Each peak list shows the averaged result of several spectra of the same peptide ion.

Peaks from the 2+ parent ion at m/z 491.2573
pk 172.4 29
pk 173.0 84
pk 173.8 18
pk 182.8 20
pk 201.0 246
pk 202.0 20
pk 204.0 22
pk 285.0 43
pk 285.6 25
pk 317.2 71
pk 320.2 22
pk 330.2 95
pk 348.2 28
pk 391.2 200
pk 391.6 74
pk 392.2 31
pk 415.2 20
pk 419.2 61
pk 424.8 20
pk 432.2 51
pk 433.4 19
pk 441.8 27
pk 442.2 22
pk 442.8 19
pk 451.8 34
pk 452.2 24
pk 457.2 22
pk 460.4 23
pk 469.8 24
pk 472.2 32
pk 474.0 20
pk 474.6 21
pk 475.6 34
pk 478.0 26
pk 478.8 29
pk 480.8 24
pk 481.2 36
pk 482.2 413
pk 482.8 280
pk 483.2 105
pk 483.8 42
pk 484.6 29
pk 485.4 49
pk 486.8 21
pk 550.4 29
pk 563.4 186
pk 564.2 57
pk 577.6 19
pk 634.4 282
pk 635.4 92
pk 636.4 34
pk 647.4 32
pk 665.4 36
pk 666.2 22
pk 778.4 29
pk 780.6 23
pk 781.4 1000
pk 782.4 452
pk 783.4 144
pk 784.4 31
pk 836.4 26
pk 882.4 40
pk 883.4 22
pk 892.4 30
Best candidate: VTFAMDIGK
Estimated confidence: 99%
PTMs: none
Molecular formula: C44H72N10O13S
Cleavages seen: 7 of 8
Stretches of unproven order: G8-K9
Fragment annotation:
pk 172.4 29 "none"
pk 173.0 84 "a2"
pk 173.8 18 "none"
pk 182.8 20 "none"
pk 201.0 246 "b2"
pk 202.0 20 "none"
pk 204.0 22 "none"
pk 285.0 43 "none"
pk 285.6 25 "none"
pk 317.2 71 "y3"
pk 320.2 22 "a3"
pk 330.2 95 "b3-H2O"
pk 348.2 28 "b3"
pk 391.2 200 "y7²⁺ or a4"
pk 391.6 74 "none"
pk 392.2 31 "none"
pk 415.2 20 "y4-NH3"
pk 419.2 61 "b4"
pk 424.8 20 "none"
pk 432.2 51 "y4"
pk 433.4 19 "y4 13C"
pk 441.8 27 "none"
pk 442.2 22 "none"
pk 442.8 19 "none"
pk 451.8 34 "none"
pk 452.2 24 "none"
pk 457.2 22 "none"
pk 460.4 23 "none"
pk 469.8 24 "none"
pk 472.2 32 "none"
pk 474.0 20 "none"
pk 474.6 21 "none"
pk 475.6 34 "none"
pk 478.0 26 "none"
pk 478.8 29 "none"
pk 480.8 24 "none"
pk 481.2 36 "none"
pk 482.2 413 "precursor-H2O²⁺"
pk 482.8 280 "none"
pk 483.2 105 "none"
pk 483.8 42 "none"
pk 484.6 29 "none"
pk 485.4 49 "none"
pk 486.8 21 "none"
pk 550.4 29 "b5"
pk 563.4 186 "y5"
pk 564.2 57 "none"
pk 577.6 19 "none"
pk 634.4 282 "y6"
pk 635.4 92 "y6 13C"
pk 636.4 34 "none"
pk 647.4 32 "none"
pk 665.4 36 "b6"
pk 666.2 22 "none"
pk 778.4 29 "b7"
pk 780.6 23 "none"
pk 781.4 1000 "y7"
pk 782.4 452 "y7 13C"
pk 783.4 144 "none"
pk 784.4 31 "none"
pk 836.4 26 "none"
pk 882.4 40 "y8"
pk 883.4 22 "y8 13C"
pk 892.4 30 "none"

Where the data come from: The origin of the sample is Danio rerio. The technique used to fragment the peptides was CID. MS2 resolution: low (0.5 m/z tolerance).